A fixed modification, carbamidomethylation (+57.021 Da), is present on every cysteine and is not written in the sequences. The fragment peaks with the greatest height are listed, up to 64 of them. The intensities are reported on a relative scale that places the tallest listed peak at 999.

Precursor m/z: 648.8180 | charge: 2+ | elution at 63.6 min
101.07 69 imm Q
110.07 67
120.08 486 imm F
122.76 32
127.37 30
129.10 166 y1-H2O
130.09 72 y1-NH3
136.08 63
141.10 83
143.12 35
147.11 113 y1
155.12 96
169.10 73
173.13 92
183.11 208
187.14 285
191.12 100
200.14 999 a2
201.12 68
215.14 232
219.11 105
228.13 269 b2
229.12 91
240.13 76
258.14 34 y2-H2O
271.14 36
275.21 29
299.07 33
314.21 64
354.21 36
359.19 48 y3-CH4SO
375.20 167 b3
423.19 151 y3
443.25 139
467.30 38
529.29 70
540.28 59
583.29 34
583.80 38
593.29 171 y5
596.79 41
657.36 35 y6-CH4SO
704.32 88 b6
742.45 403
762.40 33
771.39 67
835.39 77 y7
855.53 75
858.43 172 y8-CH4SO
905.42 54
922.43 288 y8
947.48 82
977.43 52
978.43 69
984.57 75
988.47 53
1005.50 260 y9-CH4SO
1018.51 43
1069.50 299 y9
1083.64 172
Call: NLFSNQGIM[Oxidation]EK
Reliability: very high
Modifications: oxidation on M9
Elemental formula: C55H89N15O19S
Monoisotopic mass: 1295.6180 Da
Error: +2.7 ppm
Intensity explained: 53%
Cleavages seen: 6 of 10
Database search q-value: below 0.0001
Precursor neutral mass: 1295.621 Da

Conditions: Organism(s): Bacillus atrophaeus ATCC 9372. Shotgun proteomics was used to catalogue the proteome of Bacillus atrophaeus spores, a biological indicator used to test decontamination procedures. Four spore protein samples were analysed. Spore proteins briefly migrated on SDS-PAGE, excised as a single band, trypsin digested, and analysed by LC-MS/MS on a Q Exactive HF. Experimental condition: strain: ATCC 9372; material: spores; extract: SDS-PAGE single band, trypsin digest. The enzyme used for digestion was trypsin. MS used: Q Exactive HF.